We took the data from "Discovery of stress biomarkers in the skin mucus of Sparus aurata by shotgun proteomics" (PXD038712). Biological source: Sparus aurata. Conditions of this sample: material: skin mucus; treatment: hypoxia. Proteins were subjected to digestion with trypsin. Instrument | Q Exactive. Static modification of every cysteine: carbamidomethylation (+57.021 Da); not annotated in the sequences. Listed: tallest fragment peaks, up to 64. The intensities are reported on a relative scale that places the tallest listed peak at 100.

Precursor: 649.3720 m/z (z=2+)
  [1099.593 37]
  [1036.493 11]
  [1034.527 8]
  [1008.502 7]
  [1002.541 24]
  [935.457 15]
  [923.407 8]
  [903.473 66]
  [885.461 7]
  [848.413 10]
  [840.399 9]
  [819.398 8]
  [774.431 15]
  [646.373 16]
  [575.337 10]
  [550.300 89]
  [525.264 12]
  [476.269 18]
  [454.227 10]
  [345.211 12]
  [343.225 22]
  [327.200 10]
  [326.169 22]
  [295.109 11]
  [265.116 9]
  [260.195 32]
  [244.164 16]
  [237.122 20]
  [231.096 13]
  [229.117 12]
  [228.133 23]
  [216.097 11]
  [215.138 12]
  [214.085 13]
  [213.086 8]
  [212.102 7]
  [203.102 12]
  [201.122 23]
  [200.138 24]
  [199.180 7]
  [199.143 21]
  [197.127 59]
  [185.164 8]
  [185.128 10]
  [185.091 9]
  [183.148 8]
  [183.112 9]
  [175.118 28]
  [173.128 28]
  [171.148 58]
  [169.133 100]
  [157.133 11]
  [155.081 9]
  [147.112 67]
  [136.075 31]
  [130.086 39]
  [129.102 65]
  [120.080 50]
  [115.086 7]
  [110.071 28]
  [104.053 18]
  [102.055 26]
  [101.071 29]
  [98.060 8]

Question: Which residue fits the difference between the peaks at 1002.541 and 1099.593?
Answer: The step is 97.052; proline (P) has residue mass 97.053 and matches it.

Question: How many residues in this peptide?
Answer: It contains 12 residues.

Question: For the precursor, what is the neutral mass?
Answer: The neutral mass is 1296.729 Da, from (m/z − 1.00728) × 2.

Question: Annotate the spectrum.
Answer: 147.112 [y1 +K]; 260.195 [y2 +L]; 476.269 [y4 +SE]; 575.337 [y5 +V]; 646.373 [y6 +A]; 774.431 [y7 +Q]; 903.473 [y8 +E]; 1002.541 [y9 +V]; 1099.593 [y10 +P]; 550.300 [y10^2+]; 199.143 [b2 +VV]; 129.102 [y1-H2O]; 130.086 [y1-NH3]; 885.461 [y8-H2O]; 171.148 [a2]; 326.169 [int(PVE)]; 454.227 [int(PVEQ)]; 525.264 [int(PVEQA)]; 101.071 [immonium Q]; 102.055 [immonium E]

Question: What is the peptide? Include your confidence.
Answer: VVPVEQAVSELK
Chance of being right: 0.99
Competing matches: n/a

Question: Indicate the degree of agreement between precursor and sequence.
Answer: The m/z should be 649.3717 in theory, so the error is +0.4 ppm.

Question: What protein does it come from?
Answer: Tripartite motif containing 35-12 (A0A671WMY2), residues 153 to 164 (other genes whose proteins hold it: 7).

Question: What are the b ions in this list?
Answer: b2.